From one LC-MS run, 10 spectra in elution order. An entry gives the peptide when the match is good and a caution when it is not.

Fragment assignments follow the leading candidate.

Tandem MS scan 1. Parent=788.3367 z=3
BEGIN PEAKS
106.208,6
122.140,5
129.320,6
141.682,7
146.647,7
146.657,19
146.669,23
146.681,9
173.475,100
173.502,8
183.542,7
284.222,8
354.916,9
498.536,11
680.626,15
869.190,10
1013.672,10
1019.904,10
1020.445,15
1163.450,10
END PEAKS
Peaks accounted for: none
Top candidate: no confident match

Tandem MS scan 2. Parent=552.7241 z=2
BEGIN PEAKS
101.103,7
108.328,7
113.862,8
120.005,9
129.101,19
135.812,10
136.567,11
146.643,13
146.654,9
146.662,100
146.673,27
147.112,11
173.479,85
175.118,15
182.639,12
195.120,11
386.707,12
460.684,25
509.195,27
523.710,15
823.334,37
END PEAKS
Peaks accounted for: none
Top candidate: no confident match

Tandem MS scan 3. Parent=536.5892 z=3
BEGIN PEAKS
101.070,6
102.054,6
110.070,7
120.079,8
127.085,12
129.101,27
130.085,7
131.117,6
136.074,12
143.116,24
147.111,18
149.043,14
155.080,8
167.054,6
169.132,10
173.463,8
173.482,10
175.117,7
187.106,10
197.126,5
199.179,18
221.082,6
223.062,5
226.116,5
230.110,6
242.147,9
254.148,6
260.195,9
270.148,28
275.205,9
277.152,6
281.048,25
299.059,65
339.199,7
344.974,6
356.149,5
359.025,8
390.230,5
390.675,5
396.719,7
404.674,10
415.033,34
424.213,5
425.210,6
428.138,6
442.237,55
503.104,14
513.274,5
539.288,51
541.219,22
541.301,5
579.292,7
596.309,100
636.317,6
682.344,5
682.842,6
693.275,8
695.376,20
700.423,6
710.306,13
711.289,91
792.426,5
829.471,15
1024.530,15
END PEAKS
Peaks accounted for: none
Top candidate: not identified

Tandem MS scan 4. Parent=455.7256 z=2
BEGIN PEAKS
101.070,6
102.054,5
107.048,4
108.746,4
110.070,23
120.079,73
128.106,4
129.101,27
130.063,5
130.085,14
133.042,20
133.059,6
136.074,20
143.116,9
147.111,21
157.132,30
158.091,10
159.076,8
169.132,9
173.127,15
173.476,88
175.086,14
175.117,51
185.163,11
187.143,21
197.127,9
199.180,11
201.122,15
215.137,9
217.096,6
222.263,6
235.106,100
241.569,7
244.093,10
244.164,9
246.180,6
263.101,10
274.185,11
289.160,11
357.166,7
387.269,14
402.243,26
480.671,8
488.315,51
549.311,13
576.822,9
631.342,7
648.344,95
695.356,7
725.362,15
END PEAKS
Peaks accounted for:
y_1+ +R 175.117
y_2+ +V 274.185
y_3+ +L 387.269
y_4+ +T 488.315
y_5+ +C(+57.02) 648.344
b_2+ +DF 263.101
y_1-NH3+ 158.091
a_2+ 235.106
int. TL-CO 187.143
int. TL-H2O 197.127
int. TL 215.137
immonium F 120.079
immonium C(cam) 133.042
Top candidate: DFC(+57.02)TLVR (90%)

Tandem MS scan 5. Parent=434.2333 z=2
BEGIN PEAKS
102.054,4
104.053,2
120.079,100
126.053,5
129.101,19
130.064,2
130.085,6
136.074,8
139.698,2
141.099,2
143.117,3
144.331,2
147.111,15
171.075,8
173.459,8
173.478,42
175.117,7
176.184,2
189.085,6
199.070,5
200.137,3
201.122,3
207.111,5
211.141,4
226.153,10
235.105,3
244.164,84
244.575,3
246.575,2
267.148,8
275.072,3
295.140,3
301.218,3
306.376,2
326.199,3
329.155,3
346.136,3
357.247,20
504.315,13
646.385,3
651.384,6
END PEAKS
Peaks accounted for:
y_1+ +K 147.111
y_2+ +P 244.164
y_3+ +L 357.247
y_4+ +F 504.315
y_5+ +F 651.384
y_5++ 326.199
y_1-H2O+ 129.101
y_1-NH3+ 130.085
y_2-H2O+ 226.153
b_2-H2O+ 199.070
b_3-H2O+ 346.136
a_1+ 102.054
a_2+ 189.085
int. SF-CO 207.111
int. LP 211.141
int. SF 235.105
int. FF-CO 267.148
int. FF 295.140
immonium F 120.079
Top candidate: ESFFLPK (95%)

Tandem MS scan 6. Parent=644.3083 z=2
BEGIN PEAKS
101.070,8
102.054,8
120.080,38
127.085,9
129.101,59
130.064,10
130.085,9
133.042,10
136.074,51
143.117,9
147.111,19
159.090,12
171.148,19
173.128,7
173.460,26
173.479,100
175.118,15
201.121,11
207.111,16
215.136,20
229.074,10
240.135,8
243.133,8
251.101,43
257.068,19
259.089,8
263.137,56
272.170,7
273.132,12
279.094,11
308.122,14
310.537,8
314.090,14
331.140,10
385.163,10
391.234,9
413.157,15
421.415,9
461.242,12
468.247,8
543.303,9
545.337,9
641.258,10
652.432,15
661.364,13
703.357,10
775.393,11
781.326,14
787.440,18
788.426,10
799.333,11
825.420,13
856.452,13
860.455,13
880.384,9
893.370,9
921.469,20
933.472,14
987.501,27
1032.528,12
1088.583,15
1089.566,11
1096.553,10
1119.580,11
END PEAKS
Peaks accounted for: none
Top candidate: no peptide assigned

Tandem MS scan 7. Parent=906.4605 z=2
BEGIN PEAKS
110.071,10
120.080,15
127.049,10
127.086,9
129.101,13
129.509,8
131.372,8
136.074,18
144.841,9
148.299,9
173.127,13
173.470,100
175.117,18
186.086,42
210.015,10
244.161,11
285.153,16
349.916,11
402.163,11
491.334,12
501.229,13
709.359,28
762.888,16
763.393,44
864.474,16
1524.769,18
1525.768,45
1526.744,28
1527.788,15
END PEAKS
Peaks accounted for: none
Top candidate: no confident match

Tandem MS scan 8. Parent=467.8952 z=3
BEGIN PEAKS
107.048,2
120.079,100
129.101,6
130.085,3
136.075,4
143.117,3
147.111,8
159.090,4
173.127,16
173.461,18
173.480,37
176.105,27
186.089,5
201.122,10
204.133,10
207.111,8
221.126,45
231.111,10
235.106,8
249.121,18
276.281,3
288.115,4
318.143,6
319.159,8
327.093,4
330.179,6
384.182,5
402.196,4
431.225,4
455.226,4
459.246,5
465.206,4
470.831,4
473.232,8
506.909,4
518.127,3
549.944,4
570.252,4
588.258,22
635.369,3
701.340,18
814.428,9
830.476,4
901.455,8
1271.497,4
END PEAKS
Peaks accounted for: none
Top candidate: not identified

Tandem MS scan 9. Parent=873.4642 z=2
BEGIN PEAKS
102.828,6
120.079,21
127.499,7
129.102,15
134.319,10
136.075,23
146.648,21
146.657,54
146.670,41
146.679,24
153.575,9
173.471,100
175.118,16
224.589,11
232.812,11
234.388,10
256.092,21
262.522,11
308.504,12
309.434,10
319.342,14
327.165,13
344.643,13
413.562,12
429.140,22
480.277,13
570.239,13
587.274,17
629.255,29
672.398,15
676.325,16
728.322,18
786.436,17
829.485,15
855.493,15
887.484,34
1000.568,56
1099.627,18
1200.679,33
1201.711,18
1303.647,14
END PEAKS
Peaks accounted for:
y_1+ +R 175.118
y_6+ 672.398
y_7+ +N 786.436
y_8+ +T 887.484
y_9+ +I 1000.568
y_10+ +V 1099.627
y_11+ +T 1200.679
b_4-H2O+ 429.140
b_6-H2O+ 629.255
b_7-H2O+ 728.322
Top candidate: (+42.01)-MEGSVTVITNPTVTVR (90%)

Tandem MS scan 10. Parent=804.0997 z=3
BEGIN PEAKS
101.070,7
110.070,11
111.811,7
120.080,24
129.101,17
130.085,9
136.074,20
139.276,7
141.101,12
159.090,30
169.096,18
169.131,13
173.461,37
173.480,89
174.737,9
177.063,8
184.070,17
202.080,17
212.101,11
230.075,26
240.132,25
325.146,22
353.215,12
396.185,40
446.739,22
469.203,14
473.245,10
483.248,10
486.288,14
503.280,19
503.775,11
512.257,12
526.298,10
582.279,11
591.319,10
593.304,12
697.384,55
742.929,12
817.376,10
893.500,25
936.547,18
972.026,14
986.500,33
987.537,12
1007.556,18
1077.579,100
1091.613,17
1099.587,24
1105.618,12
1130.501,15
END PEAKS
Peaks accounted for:
y_4+ 486.288
y_6+ +PN 697.384
y_8+ +PV 893.500
y_10+ +PS 1077.579
b_2+ +ND 230.075
b_5+ +PAA 469.203
b_6+ +L 582.279
y_1-H2O+ 129.101
y_1-NH3+ 130.085
a_2+ 202.080
int. PAA 240.132
int. PAAL 353.215
immonium H 110.070
Top candidate: NDPAALMASLHLVPSPVPNPEIK (90%)

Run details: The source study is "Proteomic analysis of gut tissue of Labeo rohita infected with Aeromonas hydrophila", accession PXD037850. The biological source of the sample is Labeo rohita. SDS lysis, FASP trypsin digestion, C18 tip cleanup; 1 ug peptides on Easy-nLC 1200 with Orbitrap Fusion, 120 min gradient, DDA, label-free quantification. Sample details: material: intestine tissue; treatment: vehicle (PBS injection); time: 48 hours post infection. Proteolysis was carried out with trypsin. Instrument: Orbitrap Fusion; fragmentation: HCD.